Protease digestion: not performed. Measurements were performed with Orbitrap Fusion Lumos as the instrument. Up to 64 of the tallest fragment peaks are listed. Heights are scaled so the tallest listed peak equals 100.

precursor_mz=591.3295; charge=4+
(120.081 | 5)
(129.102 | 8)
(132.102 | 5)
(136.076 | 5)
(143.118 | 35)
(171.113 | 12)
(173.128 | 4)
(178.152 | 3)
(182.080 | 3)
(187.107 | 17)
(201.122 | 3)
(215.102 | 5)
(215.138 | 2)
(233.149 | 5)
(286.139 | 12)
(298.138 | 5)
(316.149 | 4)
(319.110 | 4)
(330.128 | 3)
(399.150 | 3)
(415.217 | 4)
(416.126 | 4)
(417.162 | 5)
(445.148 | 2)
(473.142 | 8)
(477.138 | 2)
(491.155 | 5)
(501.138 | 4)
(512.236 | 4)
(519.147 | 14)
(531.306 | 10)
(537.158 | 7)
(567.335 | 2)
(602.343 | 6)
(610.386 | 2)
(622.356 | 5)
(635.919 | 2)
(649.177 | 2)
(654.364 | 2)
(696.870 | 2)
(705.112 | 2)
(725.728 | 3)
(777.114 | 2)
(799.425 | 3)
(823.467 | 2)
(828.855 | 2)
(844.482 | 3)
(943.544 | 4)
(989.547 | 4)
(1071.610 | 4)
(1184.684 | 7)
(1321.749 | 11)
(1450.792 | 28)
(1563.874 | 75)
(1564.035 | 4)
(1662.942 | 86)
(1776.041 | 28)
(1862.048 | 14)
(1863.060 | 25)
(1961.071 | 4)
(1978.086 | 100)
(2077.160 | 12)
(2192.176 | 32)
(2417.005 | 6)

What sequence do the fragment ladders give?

The precursor has m/z 591.3295 and charge 4+, which gives a neutral mass of 2361.289 Da.

Reading from the C-terminal end, the y series starts at water plus a proton (19.018):
y 531.306: +512.288 = an open gap
y 602.343: +71.037 = A
y 844.482: +242.139 = a mass that would fit E + L/I, or K + N
y 943.544: +99.062 = V
y 1071.610: +128.066 = Q
y 1184.684: +113.074 = L/I
y 1321.749: +137.065 = H
y 1450.792: +129.043 = E
y 1563.874: +113.082 = L/I
y 1662.942: +99.068 = V
y 1776.041: +113.099 = L/I
y 1863.060: +87.019 = S
y 1978.086: +115.026 = D
y 2077.160: +99.074 = V
y 2192.176: +115.016 = D
Going from the last y ion to the whole peptide (MH+): 170.12 = a mass that would fit A + V, or G + L/I

Reading the b ions from the N-terminus, with a proton (1.007) as the start:
b2 171.113: +170.106 = a mass that would fit A + V, or G + L/I
b3 286.139: +115.026 = D
b 799.425: +513.286 = an open gap

Result: [170.106]DVDSLVLEHLQV[242.139]A[512.288], incomplete where a mass is shown. Leu and Ile weigh the same, so both are written L.

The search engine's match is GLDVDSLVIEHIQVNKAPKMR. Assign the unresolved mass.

170.106 Da is GL, whose residues add up to 170.106.
242.139 Da is NK, whose residues add up to 242.138.
512.288 Da is PKMR, whose residues add up to 512.289.
Calculated mass 2361.284 Da; observed 2361.289 Da.

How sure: high
Marked peaks:
- y(4), 531.306
- y(5), 602.343
- y(7), 844.482
- y(8), 943.544
- y(9), 1071.610
- y(10), 1184.684
- y(11), 1321.749
- y(12), 1450.792
- y(13), 1563.874
- y(14), 1662.942
- y(15), 1776.041
- y(16), 1863.060
- y(17), 1978.086
- y(17)++, 989.547
- y(18), 2077.160
- y(19), 2192.176
- b(2), 171.113
- b(3), 286.139
- b(8), 799.425
- y(14)-NH3++, 823.467
- y(17)-NH3, 1961.071
- a(2), 143.118
- int(SL-CO), 173.128
- int(DV-CO), 187.107
- int(SL), 201.122
- int(DV), 215.102
- int(DSL-H2O), 298.138
- int(DSL), 316.149
- int(DVD), 330.128
- int(VDSL), 415.217
- int(DVDS), 417.162